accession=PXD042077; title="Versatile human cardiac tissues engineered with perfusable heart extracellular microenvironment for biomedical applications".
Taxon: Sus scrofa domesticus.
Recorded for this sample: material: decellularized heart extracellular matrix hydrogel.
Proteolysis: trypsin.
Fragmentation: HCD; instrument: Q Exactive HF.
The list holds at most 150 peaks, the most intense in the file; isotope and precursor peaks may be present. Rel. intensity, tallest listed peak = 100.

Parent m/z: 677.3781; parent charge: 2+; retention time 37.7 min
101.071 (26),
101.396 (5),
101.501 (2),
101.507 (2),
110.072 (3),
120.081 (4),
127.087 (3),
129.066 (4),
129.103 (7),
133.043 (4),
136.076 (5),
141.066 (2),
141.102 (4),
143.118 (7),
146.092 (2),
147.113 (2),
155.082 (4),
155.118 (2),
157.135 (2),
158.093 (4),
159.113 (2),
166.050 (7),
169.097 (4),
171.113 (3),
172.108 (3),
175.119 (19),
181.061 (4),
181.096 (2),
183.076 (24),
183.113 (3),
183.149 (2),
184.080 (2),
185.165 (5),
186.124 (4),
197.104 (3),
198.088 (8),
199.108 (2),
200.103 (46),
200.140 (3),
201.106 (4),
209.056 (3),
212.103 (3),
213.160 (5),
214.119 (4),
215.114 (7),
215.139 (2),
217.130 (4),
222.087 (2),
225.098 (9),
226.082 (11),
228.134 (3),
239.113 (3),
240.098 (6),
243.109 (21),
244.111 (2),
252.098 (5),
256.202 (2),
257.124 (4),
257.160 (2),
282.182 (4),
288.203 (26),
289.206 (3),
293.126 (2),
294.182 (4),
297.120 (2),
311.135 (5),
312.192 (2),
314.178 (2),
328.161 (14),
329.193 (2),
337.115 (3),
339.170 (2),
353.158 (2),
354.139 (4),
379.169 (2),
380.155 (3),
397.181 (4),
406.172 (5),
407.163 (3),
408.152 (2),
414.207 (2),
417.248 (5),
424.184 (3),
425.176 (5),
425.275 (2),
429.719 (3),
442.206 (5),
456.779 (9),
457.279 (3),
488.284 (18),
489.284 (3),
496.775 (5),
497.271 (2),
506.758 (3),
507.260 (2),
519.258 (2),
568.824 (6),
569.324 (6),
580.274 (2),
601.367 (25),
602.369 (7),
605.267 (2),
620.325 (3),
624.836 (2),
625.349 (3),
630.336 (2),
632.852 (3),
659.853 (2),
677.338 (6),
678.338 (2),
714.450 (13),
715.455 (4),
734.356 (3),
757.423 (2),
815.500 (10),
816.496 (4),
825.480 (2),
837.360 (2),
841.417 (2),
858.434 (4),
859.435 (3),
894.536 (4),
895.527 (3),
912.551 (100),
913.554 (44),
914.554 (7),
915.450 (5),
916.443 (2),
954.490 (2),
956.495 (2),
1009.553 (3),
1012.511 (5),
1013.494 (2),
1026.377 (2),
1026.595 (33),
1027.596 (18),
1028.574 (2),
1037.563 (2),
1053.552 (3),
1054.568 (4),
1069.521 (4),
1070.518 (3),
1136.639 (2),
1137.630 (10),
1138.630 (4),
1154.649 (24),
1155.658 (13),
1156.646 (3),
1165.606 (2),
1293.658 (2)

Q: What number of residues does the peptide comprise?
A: It contains 12 residues.

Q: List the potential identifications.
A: AQQNPTLLAELR [confident, 99%]

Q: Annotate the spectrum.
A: y(1) +R at 175.119, y(2) +L at 288.203, y(3) +E at 417.248, y(4) +A at 488.284, y(5) +L at 601.367, y(6) +L at 714.450, y(7) +T at 815.500, y(8) +P at 912.551, y(8)(2+) at 456.779, y(9) +N at 1026.595, y(10) +Q at 1154.649, b(2) +AQ at 200.103, b(3) +Q at 328.161, b(4) +N at 442.206, y(1)-NH3 at 158.093, y(8)-H2O at 894.536, y(8)-NH3 at 895.527, y(10)-H2O at 1136.639, y(10)-NH3 at 1137.630, y(10)-H2O(2+) at 568.824, y(11)-H2O(2+) at 632.852, b(2)-NH3 at 183.076, b(3)-NH3 at 311.135, b(4)-NH3 at 425.176, a(2) at 172.108, a(4) at 414.207, int PT-CO at 171.113, int PT-H2O at 181.096, int PT at 199.108, int NP at 212.103, int QN-CO at 215.114, int TL at 215.139, int QN at 243.109, int QQ at 257.124, int PTL-H2O at 294.182, int PTL at 312.192, int PTLL at 425.275, Q immonium at 101.071, b(2)-NH3+i at 184.080, b(2)+i at 201.106, int QN+i at 244.111, y(2)+i at 289.206, y(8)(2+)+i at 457.279, y(4)+i at 489.284, y(10)-H2O(2+)+i at 569.324, y(5)+i at 602.369, y(6)+i at 715.455, y(7)+i at 816.496, y(8)+i at 913.554, y(8)+2i at 914.554, y(9)+i at 1027.596, y(10)-NH3+i at 1138.630, y(10)+i at 1155.658

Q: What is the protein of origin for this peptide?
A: Dystrobrevin alpha (DTNA, A0A8D0QKB7), residues 525 to 536; the same sequence is also encoded elsewhere (other genes: 15).

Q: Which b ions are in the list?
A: b2, b3 and b4.

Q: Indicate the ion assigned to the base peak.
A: You are looking at y(8) at m/z 912.551, which corresponds to the last 8 residues (PTLLAELR), charge 1+.

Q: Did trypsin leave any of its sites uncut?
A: Missed cleavages: none.